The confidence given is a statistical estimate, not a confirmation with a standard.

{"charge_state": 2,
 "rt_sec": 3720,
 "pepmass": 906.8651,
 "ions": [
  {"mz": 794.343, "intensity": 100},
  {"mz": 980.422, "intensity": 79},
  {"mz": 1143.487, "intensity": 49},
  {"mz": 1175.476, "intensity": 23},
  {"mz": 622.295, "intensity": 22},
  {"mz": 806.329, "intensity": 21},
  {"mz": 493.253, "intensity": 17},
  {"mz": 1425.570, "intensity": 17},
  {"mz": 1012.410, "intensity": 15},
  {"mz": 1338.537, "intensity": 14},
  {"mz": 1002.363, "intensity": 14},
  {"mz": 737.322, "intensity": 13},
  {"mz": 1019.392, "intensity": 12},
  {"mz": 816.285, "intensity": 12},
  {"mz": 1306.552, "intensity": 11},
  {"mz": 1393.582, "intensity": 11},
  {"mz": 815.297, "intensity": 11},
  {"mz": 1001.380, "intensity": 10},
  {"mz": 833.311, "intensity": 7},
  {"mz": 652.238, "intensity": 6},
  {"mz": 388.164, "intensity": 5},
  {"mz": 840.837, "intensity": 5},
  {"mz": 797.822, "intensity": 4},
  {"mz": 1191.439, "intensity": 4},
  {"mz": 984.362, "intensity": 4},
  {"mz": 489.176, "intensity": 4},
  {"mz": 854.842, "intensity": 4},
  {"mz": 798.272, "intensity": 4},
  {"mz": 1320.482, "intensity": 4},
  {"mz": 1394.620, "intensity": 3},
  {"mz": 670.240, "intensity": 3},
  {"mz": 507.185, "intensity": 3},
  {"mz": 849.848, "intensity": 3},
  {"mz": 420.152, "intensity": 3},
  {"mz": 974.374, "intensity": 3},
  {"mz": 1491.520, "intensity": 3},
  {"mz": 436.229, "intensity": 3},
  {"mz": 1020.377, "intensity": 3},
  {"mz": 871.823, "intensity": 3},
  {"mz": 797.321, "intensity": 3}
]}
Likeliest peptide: NSW[Dioxidation]SYYWGDEGNFR [strong]
Intensity explained: 81%; Taxon: Plasmodium falciparum; Measured neutral mass: 1811.716 Da
Ion assignments:
ion	m/z
b3	420.152
y3	436.229
b4-H2O	489.176
y4	493.253
b4	507.185
y5	622.295
b5-H2O	652.238
y6	737.322
y7	794.343
y12-H2O 2+	797.321
y12-NH3 2+	797.822
y12 2+	806.329
b6-H2O	815.297
b6-NH3	816.285
b6	833.311
y13-H2O 2+	840.837
y13 2+	849.848
y8	980.422
b7-H2O	1001.380
b7-NH3	1002.363
b7	1019.392
y9	1143.487
b9	1191.439
y10	1306.552
b10	1320.482
y11	1393.582

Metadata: Origin (species): Plasmodium falciparum 3D7. The sample: material: schizonts (in human erythrocytes); extract: anti-HA immunoprecipitate, SDS-PAGE gel band; fraction: gel band H. Cleaved with trypsin. MS instrument: Orbitrap Fusion Lumos | fragmentation: CID.